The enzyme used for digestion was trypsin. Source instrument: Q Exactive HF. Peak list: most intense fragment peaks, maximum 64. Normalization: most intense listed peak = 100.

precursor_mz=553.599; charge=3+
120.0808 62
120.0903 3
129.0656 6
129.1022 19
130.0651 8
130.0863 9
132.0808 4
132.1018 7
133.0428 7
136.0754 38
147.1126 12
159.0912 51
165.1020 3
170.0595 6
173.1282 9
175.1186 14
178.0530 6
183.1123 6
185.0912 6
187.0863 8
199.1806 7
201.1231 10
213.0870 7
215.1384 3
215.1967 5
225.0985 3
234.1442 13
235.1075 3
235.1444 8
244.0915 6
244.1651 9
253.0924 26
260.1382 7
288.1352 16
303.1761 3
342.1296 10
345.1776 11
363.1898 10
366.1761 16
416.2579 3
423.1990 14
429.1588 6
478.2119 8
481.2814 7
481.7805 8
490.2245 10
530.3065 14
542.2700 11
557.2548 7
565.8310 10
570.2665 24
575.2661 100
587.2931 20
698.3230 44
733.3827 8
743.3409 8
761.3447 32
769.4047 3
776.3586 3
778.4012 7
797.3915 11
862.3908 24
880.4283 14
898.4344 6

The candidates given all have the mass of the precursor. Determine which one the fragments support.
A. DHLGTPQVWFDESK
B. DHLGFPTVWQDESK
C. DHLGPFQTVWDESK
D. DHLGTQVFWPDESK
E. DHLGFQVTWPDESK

E; DHLGFQVTWPDESK.

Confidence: 0.99
Explained peaks: [(120.08, "imm F"), (129.10, "y1-H2O"), (130.09, "y1-NH3"), (147.11, "y1"), (159.09, "imm W"), (173.13, "internal VT-CO"), (183.11, "internal VT-H2O"), (185.09, "internal PD-CO"), (201.12, "internal VT"), (213.09, "internal PD"), (225.10, "a2"), (234.14, "y2"), (253.09, "b2"), (288.14, "y5²⁺"), (342.13, "internal PDE"), (345.18, "y3-H2O"), (363.19, "y3"), (366.18, "b3"), (423.20, "b4"), (429.16, "internal PDES"), (478.21, "y4"), (542.27, "a5"), (557.25, "y5-H2O"), (570.27, "b5"), (575.27, "y5"), (698.32, "b6"), (743.34, "y6-H2O"), (761.34, "y6"), (797.39, "b7"), (862.39, "y7"), (880.43, "b8-H2O"), (898.43, "b8")]